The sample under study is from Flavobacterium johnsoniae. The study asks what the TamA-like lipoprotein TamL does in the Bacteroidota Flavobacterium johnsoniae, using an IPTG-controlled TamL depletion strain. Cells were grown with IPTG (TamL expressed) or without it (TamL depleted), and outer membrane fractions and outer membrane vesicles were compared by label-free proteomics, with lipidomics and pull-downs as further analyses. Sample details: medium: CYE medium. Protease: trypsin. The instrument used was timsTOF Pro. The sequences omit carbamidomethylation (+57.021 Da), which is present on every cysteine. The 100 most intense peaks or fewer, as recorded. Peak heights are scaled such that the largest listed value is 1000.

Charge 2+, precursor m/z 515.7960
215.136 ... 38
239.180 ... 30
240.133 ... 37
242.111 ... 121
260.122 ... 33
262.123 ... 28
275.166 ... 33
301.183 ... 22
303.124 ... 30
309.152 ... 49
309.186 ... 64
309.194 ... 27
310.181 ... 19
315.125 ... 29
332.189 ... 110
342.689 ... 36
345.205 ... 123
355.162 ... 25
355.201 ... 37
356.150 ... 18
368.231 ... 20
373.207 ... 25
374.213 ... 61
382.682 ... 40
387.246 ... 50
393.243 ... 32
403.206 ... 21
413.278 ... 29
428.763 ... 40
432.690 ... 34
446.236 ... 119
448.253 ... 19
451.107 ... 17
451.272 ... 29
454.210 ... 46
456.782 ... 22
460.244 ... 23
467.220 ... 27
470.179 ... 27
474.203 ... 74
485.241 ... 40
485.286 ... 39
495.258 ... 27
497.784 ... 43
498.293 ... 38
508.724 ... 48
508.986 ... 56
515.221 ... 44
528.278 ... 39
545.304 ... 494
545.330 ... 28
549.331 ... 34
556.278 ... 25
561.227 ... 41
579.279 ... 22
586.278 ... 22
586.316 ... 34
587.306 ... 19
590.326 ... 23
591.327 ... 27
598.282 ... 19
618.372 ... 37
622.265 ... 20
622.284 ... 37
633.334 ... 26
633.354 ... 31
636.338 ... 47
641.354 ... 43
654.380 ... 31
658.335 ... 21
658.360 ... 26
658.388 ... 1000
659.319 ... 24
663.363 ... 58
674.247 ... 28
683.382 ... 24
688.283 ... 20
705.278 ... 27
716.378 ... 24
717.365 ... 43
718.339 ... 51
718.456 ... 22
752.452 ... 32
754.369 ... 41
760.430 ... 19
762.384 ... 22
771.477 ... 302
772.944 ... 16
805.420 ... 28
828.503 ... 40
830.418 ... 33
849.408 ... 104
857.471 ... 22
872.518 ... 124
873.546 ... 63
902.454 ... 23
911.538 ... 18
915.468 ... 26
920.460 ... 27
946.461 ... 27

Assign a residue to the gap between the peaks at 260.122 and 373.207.
Between the peaks lies a gap of 113.085, matching leucine or isoleucine (L/I), for which the residue mass is 113.084.

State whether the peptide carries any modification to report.
No, there is none to report.

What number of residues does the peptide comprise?
A total of 11 residues.

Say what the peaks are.
275.166 = y(3) +GAK, 332.189 = y(4) +G, 446.236 = y(5) +N, 545.304 = y(6) +V, 658.388 = y(7) +I, 771.477 = y(8) +I, 872.518 = y(9) +T, 260.122 = b(3) +GTT, 373.207 = b(4) +I, 528.278 = y(6)-NH3, 641.354 = y(7)-NH3, 242.111 = b(3)-H2O, 355.201 = b(4)-H2O

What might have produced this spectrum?
GTTIIVNGGAK
Assignment confidence: very high
Competing matches: none found